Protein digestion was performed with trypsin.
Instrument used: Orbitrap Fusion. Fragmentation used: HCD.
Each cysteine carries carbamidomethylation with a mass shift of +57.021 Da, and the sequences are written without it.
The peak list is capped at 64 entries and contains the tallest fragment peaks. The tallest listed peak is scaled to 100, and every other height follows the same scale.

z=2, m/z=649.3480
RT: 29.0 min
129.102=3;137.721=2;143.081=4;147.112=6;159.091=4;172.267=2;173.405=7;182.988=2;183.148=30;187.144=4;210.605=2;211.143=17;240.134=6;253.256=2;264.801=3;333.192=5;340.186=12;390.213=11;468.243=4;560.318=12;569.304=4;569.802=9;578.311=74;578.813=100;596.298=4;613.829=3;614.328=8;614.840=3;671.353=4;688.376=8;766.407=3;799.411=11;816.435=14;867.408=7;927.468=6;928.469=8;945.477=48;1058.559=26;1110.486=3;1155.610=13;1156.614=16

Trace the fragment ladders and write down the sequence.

Taking the precursor at m/z 649.3480 with its charge of 2+, we get a neutral mass of 1296.681 Da.

Take water plus a proton (19.018) as the start and read the y series from the C-terminus:
y1 147.112: +128.094 = K
y2 333.192: +186.080 = W
y3 390.213: +57.021 = G
y5 560.318: +170.105 = possibly A + V, or G + L/I (order not shown)
y6 688.376: +128.058 = Q
y7 816.435: +128.059 = Q
y8 945.477: +129.042 = E
y9 1058.559: +113.082 = L/I
y10 1155.610: +97.051 = P
From the last y ion to the intact peptide (MH+): 142.08 = possibly A + A

b ions, from the N-terminus, starting at a proton (1.007):
b2 143.081: +142.074 = possibly A + A
b3 240.134: +97.053 = P

Sequence with mass gaps: [gap 142.074]PLEQQ[gap 170.105]GWK. L is written for L/I.

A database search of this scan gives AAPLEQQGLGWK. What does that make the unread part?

The gap of 142.074 is AA, calculated 142.074.
The gap of 170.105 is GL, calculated 170.106.
Total: 1296.683 Da calculated, 1296.681 Da from the precursor.

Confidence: 0.99
Ion assignments:
147.112 → y1
333.192 → y2
390.213 → y3
560.318 → y5
688.376 → y6
816.435 → y7
945.477 → y8
1058.559 → y9
1155.610 → y10
578.311 → y10(2+)
613.829 → y11(2+)
143.081 → b2
240.134 → b3
129.102 → y1-H2O
671.353 → y6-NH3
799.411 → y7-NH3
927.468 → y8-H2O
569.304 → y10-H2O(2+)
569.802 → y10-NH3(2+)
183.148 → int PL-CO
211.143 → int PL
340.186 → int PLE
468.243 → int PLEQ
159.091 → Imm-W
578.813 → y10(2+) 13C
1156.614 → y10 13C